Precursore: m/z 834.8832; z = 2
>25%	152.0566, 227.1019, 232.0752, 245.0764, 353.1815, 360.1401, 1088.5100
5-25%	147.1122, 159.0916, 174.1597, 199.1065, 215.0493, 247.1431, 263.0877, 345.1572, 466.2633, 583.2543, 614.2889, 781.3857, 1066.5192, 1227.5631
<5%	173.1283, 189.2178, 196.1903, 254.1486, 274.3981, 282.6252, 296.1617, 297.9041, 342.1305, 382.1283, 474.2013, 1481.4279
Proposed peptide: AC(cam)IEEGLDVVC(cam)FEK - fairly confident, 90%
Modified residues: carbamidomethylation on C2 and carbamidomethylation on C11; Theoretical neutral mass: 1667.7535 Da; Matched intensity: 15%; Organism: Caenorhabditis elegans
Fragment annotation:
232.0752 b2+
1066.5192 y9+
583.2543 y4+
147.1122 y1+
345.1572 b3+
781.3857 y6+
474.2013 b4+

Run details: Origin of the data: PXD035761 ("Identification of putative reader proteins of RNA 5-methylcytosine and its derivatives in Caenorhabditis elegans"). The origin of the sample is Caenorhabditis elegans. Enzyme: trypsin. Instrument | Q Exactive. Charge deconvolution was applied to those fragments whose charge was readable.